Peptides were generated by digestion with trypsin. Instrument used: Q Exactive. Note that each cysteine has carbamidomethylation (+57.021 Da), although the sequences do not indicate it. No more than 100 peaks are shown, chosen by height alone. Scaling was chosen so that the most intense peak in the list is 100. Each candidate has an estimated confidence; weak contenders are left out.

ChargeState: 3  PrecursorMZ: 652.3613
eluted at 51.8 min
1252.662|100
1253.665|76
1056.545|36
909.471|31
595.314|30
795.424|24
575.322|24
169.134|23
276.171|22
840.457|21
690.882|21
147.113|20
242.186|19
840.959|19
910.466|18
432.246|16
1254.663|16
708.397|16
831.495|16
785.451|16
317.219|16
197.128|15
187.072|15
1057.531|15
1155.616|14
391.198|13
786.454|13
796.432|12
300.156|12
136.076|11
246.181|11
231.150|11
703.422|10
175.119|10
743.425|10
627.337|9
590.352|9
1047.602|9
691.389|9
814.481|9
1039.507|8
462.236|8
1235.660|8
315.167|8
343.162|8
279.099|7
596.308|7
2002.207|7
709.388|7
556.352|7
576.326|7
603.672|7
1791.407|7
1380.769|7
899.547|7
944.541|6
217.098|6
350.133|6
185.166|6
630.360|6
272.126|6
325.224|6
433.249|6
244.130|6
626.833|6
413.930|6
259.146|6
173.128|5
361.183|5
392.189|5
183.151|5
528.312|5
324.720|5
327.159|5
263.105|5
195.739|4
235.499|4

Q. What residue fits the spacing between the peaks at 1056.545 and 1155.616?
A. A residue mass of 99.068, that of valine (V), matches the observed gap of 99.071.

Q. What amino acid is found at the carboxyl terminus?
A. K (lysine).

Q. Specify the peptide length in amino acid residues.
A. Peptide length = 17 residues.

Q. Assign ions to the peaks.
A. 147.113 -> y1 +K; 246.181 -> y2 +V; 317.219 -> y3 +A; 432.246 -> y4 +D; 595.314 -> y5 +Y; 708.397 -> y6 +L; 795.424 -> y7 +S; 909.471 -> y8 +N; 1056.545 -> y9 +F; 1155.616 -> y10 +V; 1252.662 -> y11 +P; 626.833 -> y11 2+; 1380.769 -> y12 +K; 690.882 -> y12 2+; 840.457 -> y15 2+ +DAL; 276.171 -> b2 +FK; 391.198 -> b3 +D; 462.236 -> b4 +A; 575.322 -> b5 +L; 703.422 -> b6 +K; 899.547 -> b8 +PV; 1039.507 -> y9-NH3; 259.146 -> b2-NH3; 169.134 -> int PV-CO; 187.072 -> int DA; 197.128 -> int PV; 242.186 -> int LK; 244.130 -> int KD; 279.099 -> int YD; 300.156 -> int DAL; 315.167 -> int KDA; 325.224 -> int KPV; 350.133 -> int YDA; 136.076 -> Imm-Y; 433.249 -> y4 13C; 576.326 -> b5 13C; 691.389 -> y12 2+ 13C; 796.432 -> y7 13C; 840.959 -> y15 2+ 13C; 1253.665 -> y11 13C; 1254.663 -> y11 13C2

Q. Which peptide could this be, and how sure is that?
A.
* FKDALKPVFNSLYDAVK	99%

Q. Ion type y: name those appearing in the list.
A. y1, y2, y3, y4, y5, y6, y7, y8, y9, y10, y11, y12 and y15.

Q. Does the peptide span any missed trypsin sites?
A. Missed cleavages: 1; C-terminal to K2.

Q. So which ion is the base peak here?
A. The annotation at m/z 1252.662 is y11, which stands for the last 11 residues (PVFNSLYDAVK), charge 1+.

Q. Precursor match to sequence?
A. The theoretical value, m/z 652.3594, yields a relative error of +2.9 ppm.